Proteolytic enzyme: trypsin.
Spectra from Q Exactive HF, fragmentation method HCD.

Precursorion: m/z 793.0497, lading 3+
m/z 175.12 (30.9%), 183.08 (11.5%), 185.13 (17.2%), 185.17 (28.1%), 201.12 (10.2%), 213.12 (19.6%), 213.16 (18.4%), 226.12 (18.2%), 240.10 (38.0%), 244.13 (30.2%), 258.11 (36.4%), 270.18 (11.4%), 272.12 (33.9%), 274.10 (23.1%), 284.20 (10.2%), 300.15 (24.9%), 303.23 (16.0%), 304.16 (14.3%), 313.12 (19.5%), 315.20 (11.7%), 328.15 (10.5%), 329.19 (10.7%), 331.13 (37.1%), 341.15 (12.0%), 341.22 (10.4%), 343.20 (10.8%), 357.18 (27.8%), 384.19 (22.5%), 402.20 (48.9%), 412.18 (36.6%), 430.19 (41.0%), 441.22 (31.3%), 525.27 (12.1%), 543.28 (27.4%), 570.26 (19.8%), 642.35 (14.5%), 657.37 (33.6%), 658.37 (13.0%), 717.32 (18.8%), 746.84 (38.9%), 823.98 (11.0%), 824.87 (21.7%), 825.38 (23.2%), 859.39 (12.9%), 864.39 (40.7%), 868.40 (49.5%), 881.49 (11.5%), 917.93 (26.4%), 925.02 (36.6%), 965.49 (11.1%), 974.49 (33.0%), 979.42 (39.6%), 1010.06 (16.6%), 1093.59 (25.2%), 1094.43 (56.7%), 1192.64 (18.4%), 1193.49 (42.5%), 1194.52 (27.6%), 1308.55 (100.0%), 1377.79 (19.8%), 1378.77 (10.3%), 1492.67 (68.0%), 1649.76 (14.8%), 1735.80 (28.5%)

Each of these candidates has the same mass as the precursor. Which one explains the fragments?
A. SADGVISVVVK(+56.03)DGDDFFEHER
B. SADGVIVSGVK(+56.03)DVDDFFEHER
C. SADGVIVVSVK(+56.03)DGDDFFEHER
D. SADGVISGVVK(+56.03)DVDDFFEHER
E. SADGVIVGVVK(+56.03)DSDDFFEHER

B fits best. b and y ions matched in the spectrum: 15 for A, 19 for B, 16 for C, 17 for D and 16 for E.

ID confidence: probable
What each peak is:
175.12 y1
185.17 int VI-CO
213.16 int VI
226.12 int VSG-H2O
244.13 int VSG
270.18 int GVI
272.12 int DGV
274.10 b3
284.20 int VK(+56.03)
300.15 int K(+56.03)D
304.16 y2
313.12 b4-H2O
331.13 b4
341.22 int GVK(+56.03)
343.20 int VSGV
402.20 a5
412.18 b5-H2O
430.19 b5
441.22 y3
525.27 b6-H2O
543.28 b6
570.26 y4
642.35 b7
717.32 y5
746.84 y11^2+
824.87 y13^2+
859.39 y14-H2O^2+
864.39 y6
868.40 y14^2+
917.93 y15^2+
979.42 y7
1308.55 y10
1492.67 y11
1735.80 y14